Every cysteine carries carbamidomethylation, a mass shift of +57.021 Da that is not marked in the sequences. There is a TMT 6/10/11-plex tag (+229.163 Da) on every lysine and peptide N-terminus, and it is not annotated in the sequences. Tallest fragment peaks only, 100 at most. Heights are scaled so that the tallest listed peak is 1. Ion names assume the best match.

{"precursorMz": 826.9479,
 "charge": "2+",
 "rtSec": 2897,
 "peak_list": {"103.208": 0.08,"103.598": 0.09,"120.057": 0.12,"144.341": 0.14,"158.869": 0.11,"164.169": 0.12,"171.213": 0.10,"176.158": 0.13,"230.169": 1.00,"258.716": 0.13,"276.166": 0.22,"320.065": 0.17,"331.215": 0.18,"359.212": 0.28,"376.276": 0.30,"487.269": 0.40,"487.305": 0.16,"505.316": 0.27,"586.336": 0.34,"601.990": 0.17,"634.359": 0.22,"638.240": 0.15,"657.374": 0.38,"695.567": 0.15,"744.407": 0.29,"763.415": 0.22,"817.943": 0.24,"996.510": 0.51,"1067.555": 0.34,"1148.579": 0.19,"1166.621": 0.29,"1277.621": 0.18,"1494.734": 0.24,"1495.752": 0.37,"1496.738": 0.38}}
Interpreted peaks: 376.28 (y1+ +K), 505.32 (y2+ +E), 634.36 (y3+ +E), 996.51 (y6+ +SFQ), 1067.56 (y7+ +A), 1166.62 (y8+ +V), 359.21 (b1+ +E), 487.27 (b2+ +Q), 586.34 (b3+ +V), 657.37 (b4+ +A), 744.41 (b5+ +S), 1148.58 (b8+ +FQE), 1277.62 (b9+ +E), 487.31 (y2-H2O+), 331.22 (a1+), 817.94 (precursor-H2O++), 230.17 (intact tag)
First choice: EQVASFQEEK
Assignment confidence: firm, 99%
Other candidates: none
Elemental formula: C67[13C]8H119N15[15N]2O24
Mass error: -0.6 ppm
Backbone bonds with an ion: 8 of 9
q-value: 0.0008
From protein: Catenin alpha 1 (CTNNA1, A0ABI7ZCV9)
Species: Felis catus
Observed mass: 1651.881 Da
Specificity: one end was not made by the enzyme
Residues whose order the peaks leave open: F6-Q7

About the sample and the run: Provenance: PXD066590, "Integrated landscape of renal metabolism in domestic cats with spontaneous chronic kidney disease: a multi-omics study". Organism: Felis catus. Sample conditions: material: kidney cortex. The digestion used trypsin. Acquisition instrument: Orbitrap Fusion Lumos.